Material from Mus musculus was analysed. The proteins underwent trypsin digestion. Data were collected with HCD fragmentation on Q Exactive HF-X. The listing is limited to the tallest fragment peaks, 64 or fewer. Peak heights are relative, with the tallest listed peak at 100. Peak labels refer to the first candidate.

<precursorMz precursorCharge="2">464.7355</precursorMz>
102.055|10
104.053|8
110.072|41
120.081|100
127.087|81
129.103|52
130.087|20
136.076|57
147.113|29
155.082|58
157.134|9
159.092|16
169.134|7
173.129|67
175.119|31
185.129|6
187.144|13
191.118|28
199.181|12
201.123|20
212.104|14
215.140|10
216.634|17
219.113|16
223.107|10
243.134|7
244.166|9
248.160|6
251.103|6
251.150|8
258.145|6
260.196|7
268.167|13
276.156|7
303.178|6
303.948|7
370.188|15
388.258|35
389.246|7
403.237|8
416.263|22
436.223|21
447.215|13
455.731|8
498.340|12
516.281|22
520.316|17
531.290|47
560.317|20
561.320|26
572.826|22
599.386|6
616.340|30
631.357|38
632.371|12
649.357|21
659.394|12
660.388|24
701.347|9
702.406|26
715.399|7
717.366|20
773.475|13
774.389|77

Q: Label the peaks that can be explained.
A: a2 at 127.087 | b2 at 155.082 | imm(W) at 159.092 | y1 at 175.119 | b3 at 212.104 | y2 at 303.178 | y3 at 416.263 | y7 2+ at 436.223 | prec-H2O 2+ at 455.731 | y4 at 531.290 | y5 at 717.366 | y6 at 774.389

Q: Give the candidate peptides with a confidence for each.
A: GPGWDLQR - 99%